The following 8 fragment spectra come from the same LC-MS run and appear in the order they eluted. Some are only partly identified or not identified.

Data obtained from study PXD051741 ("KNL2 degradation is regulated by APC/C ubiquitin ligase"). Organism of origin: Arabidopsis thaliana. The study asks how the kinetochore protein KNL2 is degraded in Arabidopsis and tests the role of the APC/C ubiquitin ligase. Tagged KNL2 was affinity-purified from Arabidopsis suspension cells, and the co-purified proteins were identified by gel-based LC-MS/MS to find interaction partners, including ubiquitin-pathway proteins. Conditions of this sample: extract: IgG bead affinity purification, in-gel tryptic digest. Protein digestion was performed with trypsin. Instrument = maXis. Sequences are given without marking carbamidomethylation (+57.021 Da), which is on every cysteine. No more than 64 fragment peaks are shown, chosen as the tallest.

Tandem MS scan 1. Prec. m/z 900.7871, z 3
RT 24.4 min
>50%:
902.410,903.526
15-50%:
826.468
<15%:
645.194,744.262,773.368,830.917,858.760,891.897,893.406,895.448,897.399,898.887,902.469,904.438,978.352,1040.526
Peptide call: KEETTTEVKVEEEKPAVPAAEEEK - 60%
Peaks accounted for:
- y7, 773.368
- y10, 1040.526
- b14(2+), 830.917

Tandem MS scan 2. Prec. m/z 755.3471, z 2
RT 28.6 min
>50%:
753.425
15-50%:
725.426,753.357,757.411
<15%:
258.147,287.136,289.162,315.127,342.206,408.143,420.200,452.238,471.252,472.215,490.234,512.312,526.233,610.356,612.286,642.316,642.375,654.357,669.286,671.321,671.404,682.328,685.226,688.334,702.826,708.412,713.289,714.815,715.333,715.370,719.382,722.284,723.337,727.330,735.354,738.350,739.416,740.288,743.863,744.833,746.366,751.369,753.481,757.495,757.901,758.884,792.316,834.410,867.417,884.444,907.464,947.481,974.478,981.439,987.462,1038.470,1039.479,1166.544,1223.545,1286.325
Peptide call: SAGAGQGM[Oxidation]DSVLMGGR - 90%
Calculated monoisotopic mass: 1508.6712 Da | Stretches of unproven order: S1-A4, S10-L12, G14-R16
Peaks accounted for:
- y3, 289.162
- y4, 420.200
- y7, 719.382
- y8, 834.410
- y9, 981.439
- y10, 1038.470
- y11, 1166.544
- y12, 1223.545
- y12(2+), 612.286
- b4, 287.136
- b6, 472.215
- y10-CH4SO, 974.478
- y15-H2O(2+), 702.826

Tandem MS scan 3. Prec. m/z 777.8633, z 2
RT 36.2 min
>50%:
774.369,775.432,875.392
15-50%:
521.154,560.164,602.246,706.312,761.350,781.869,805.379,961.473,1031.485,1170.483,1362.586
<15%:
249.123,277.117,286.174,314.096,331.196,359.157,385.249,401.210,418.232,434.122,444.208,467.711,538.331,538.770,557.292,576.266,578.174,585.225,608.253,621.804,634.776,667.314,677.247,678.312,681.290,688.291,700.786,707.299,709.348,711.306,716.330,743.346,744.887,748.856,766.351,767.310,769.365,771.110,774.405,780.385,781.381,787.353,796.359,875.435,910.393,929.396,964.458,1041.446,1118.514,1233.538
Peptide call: TALVEMNEYNASGR - 90%
Calculated monoisotopic mass: 1553.7144 Da | Stretches of unproven order: T1-L3, Y9-R14
Peaks accounted for:
- y6, 667.314
- y7, 796.359
- y8, 910.393
- y9, 1041.446
- y10, 1170.483
- b3, 286.174
- b4, 385.249
- b13-H2O, 1362.586
- precursor-NH3(2+), 769.365

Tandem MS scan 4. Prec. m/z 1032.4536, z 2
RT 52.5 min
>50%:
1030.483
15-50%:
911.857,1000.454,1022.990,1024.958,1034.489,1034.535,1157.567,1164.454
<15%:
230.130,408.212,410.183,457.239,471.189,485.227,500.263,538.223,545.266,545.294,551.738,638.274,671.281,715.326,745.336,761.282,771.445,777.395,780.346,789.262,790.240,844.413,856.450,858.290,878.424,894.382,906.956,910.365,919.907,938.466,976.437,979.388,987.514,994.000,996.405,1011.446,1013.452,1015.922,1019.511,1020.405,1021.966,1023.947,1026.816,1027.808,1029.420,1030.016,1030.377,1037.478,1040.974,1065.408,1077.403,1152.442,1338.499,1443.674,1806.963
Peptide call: [Acetyl]-ANDQEM[Oxidation]SGWTDLLHSSSK - 90%
Calculated monoisotopic mass: 2062.8902 Da | Stretches of unproven order: A1-Q4, E5-W9, T10-D11, S15-K18
Peaks accounted for:
- y4, 408.212
- y5, 545.266
- y7, 771.445
- y9, 987.514
- b4, 471.189
- b9, 1077.403
- precursor-NH3(2+), 1023.947

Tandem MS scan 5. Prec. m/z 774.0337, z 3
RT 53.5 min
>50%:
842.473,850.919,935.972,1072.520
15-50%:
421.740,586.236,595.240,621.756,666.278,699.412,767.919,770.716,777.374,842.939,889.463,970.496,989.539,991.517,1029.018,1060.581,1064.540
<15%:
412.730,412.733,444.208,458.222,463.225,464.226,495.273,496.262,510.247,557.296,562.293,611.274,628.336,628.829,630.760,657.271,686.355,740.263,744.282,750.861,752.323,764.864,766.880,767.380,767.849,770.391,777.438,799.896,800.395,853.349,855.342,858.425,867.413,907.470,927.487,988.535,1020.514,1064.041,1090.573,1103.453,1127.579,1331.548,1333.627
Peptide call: EVSHMCPFNSAAFPDSLAIAR - 90%
Calculated monoisotopic mass: 2319.0776 Da | Stretches of unproven order: E1-C6, P7-S10, P14-R21
Peaks accounted for:
- y8, 842.473
- y8(2+), 421.740
- y9, 989.539
- y9(2+), 495.273
- y10, 1060.581
- b6, 744.282
- b10(2+), 595.240
- b11(2+), 630.760
- b12, 1331.548
- b12(2+), 666.278
- y8-H2O(2+), 412.733
- b10-H2O(2+), 586.236
- b11-H2O(2+), 621.756
- b12-H2O(2+), 657.271

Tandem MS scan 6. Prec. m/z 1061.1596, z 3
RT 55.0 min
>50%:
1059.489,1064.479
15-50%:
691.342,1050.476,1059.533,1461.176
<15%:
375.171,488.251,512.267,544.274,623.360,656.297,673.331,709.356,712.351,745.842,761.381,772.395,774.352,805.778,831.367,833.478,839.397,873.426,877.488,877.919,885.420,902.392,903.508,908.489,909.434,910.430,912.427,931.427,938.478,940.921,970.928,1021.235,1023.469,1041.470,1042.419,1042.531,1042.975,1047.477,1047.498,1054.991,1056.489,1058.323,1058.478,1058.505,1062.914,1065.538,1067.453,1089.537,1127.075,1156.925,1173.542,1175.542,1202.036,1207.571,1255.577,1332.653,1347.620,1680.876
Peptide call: IM[Oxidation]NLGGAGTADGVAAVLGDNDDDDAVDPHLTR - 90%
Calculated monoisotopic mass: 3180.4629 Da | From protein: FACT complex subunit SSRP1 (SSRP1, Q05153) | Stretches of unproven order: G5-A7, G8-V13, A14-D23, A25-D27, P28-R32
Peaks accounted for:
- y5, 623.360
- y8, 908.489
- y9(2+), 512.267
- y28(2+), 1347.620
- y30(2+), 1461.176
- y31(3+), 1023.469
- b3, 375.171
- b4, 488.251
- b7, 673.331
- b13, 1173.542
- b7-NH3, 656.297
- b8-H2O, 712.351
- b10-NH3, 885.420
- b12-H2O, 1056.489

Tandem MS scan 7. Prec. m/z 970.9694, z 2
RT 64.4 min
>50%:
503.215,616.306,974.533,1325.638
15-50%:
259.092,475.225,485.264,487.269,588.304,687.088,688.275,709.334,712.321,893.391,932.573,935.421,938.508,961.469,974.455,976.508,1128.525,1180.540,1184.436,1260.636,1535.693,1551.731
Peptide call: LMEEIPTFSEVFQENK - 90%
Calculated monoisotopic mass: 1939.9237 Da | Stretches of unproven order: L1-E4, P6-F8, S9-Q13, E14-K16
Peaks accounted for:
- y11, 1325.638
- b4, 503.215
- b5, 616.306
- b8, 961.469
- b13, 1551.731
- a5, 588.304

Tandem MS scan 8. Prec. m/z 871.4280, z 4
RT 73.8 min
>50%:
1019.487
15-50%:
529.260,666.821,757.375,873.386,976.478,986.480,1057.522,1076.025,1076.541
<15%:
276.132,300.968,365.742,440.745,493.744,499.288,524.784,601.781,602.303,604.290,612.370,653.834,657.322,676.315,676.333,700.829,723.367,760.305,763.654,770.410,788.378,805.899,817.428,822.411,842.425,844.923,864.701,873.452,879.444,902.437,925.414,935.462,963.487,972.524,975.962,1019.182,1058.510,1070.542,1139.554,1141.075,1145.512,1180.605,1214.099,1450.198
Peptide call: SENKDDALLAFQISFDLVENEHQAFLM[Oxidation]SVR - 90%
Calculated monoisotopic mass: 3481.6824 Da | From protein: 26S proteasome non-ATPase regulatory subunit 1 homolog (C24_LOCUS438, A0A5S9SMG8) | Stretches of unproven order: S1-A7, F11-Q12, V18-R30
Peaks accounted for:
- y13(2+), 788.378
- y14(2+), 844.923
- y15(2+), 902.437
- y16(2+), 975.962
- y17(2+), 1019.487
- y18(2+), 1076.025
- b7, 760.305
- b8, 873.386
- b9, 986.480
- b9(2+), 493.744
- b10, 1057.522
- b10(2+), 529.260
- b12(2+), 666.821
- b13(2+), 723.367
- y7-NH3, 822.411
- int FQ, 276.132